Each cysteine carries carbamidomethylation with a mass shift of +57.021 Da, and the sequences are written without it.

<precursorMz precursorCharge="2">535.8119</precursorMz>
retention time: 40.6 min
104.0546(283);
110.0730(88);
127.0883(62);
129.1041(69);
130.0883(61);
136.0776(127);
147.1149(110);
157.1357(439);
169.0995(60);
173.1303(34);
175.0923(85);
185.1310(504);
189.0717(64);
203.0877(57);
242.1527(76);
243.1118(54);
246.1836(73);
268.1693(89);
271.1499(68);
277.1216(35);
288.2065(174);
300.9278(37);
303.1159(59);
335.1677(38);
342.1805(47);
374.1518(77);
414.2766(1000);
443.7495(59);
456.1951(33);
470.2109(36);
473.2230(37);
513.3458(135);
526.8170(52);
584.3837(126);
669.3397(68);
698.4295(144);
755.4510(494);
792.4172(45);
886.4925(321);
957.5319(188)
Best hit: IAMGNAVPAVK (0.99)
PTMs: none
Calculated mass: 1069.5954 Da
Precursor error: +12.9 ppm
Share of listed intensity explained: 83%
From protein: Sugar-phosphatase (CKN69_08845, A0A7Z8CZP3)
Position in protein: 235-245
Organism: Carnobacterium divergens
Residues the ladder does not order: P8-A9
Labelled peaks:
104.0546(283) immonium M;
110.0730(88) ?;
127.0883(62) ?;
129.1041(69) y1-H2O;
130.0883(61) y1-NH3;
136.0776(127) ?;
147.1149(110) y1;
157.1357(439) a2;
169.0995(60) internal PA;
173.1303(34) ?;
175.0923(85) internal AM-CO;
185.1310(504) b2;
189.0717(64) internal MG;
203.0877(57) internal AM;
242.1527(76) ?;
243.1118(54) internal GNA;
246.1836(73) y2;
268.1693(89) internal AVP;
271.1499(68) ?;
277.1216(35) ?;
288.2065(174) ?;
300.9278(37) ?;
303.1159(59) internal MGN;
335.1677(38) ?;
342.1805(47) internal GNAV;
374.1518(77) internal AMGN;
414.2766(1000) y4;
443.7495(59) y9^2;
456.1951(33) ?;
470.2109(36) b5-NH3;
473.2230(37) ?;
513.3458(135) y5;
526.8170(52) ?;
584.3837(126) y6;
669.3397(68) ?;
698.4295(144) y7;
755.4510(494) y8;
792.4172(45) ?;
886.4925(321) y9;
957.5319(188) y10

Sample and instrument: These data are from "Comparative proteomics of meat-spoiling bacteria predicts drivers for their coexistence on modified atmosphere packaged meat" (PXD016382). Sample details: material: bacterial cells; medium: meat simulation medium; time: exponential growth phase. The proteins underwent trypsin digestion. The peptide ions were fragmented by HCD; the mass spectrometer was Q Exactive HF-X.